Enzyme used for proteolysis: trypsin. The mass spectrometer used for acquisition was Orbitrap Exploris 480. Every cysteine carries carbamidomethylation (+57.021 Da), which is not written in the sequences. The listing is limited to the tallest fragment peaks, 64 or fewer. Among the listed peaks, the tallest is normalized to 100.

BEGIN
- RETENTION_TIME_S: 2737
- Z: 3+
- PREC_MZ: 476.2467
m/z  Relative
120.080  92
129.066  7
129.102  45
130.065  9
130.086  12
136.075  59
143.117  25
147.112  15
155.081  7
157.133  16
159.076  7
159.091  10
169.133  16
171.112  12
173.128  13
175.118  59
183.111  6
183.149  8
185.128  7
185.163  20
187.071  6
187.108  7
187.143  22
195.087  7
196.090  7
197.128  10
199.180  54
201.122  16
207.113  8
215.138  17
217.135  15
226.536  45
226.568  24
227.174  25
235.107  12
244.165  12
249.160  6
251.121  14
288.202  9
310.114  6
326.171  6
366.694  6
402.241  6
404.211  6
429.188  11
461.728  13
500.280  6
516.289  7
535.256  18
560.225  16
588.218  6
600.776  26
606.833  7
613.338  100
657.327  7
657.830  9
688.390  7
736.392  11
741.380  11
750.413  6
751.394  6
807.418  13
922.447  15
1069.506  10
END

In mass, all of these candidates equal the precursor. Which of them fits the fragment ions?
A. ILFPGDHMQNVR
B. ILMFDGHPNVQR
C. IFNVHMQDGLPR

Option B, ILMFDGHPNVQR. Matched fragment ions of the b and y series: 5 for A, 14 for B and 2 for C.

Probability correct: 0.99
Peak labels: imm(F) at 120.080 | y1 at 175.118 | int GH at 195.087 | a2 at 199.180 | b2 at 227.174 | int DGH at 310.114 | y3 at 402.241 | y7++ at 404.211 | y8++ at 461.728 | y4 at 516.289 | y9++ at 535.256 | y10++ at 600.776 | y5 at 613.338 | y11++ at 657.327 | y11++ isotope at 657.830 | y6 at 750.413 | y7 at 807.418 | y8 at 922.447 | y9 at 1069.506